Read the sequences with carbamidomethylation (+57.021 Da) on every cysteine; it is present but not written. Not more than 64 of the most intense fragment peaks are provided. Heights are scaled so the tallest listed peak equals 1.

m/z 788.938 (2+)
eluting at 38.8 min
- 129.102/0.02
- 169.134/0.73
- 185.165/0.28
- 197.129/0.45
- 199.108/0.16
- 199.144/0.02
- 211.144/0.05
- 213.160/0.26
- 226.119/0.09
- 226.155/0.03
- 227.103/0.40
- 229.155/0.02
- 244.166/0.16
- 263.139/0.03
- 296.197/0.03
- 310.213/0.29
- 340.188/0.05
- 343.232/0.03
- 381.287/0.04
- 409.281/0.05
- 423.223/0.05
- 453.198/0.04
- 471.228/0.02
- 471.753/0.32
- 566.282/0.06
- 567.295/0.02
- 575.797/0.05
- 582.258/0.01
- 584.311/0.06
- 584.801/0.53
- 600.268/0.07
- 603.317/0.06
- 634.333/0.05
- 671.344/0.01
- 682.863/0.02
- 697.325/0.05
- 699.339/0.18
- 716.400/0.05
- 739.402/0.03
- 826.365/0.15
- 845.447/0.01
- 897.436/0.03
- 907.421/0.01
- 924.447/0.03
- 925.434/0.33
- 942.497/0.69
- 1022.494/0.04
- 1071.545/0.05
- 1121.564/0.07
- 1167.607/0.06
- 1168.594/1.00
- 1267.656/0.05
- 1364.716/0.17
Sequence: VLPVPQ[Deamidated]PEIMEVPK [99%]
Monoisotopic mass: 1575.8582 Da
Matched intensity: 86%
Cleavages seen: 11 of 13
From protein: Beta-casein (CSN2, P05814)
Residues: 90-103
Measured neutral mass: 1575.861 Da
Residues the ladder does not order: M10-E11, P13-K14
Peak assignments: y1-H2O+ at 129.102 | internal-PV-CO at 169.134 | a2+ at 185.165 | internal-PV at 197.129 | internal-PQ[Deamidated]-CO at 199.108 | internal-LP at 211.144 | b2+ at 213.160 | y2-H2O+ at 226.155 | internal-PQ[Deamidated] at 227.103 | y2+ at 244.166 | b3+ at 310.213 | internal-PEI at 340.188 | y3+ at 343.232 | a4+ at 381.287 | b4+ at 409.281 | y7++ at 423.223 | internal-PQ[Deamidated]PE at 453.198 | internal-PEIM at 471.228 | y8++ at 471.753 | internal-PQ[Deamidated]PEI at 566.282 | y10-H2O++ at 575.797 | y10++ at 584.801 | internal-PEIME at 600.268 | y5+ at 603.317 | y11++ at 634.333 | y12++ at 682.863 | internal-PQ[Deamidated]PEIM at 697.325 | internal-PEIMEV at 699.339 | y6+ at 716.400 | y13++ at 739.402 | y7+ at 845.447 | y8+ at 942.497 | y9+ at 1071.545 | y10+ at 1168.594 | y11+ at 1267.656 | y12+ at 1364.716

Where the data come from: Sample organism: Homo sapiens. The spectra were recorded with HCD fragmentation.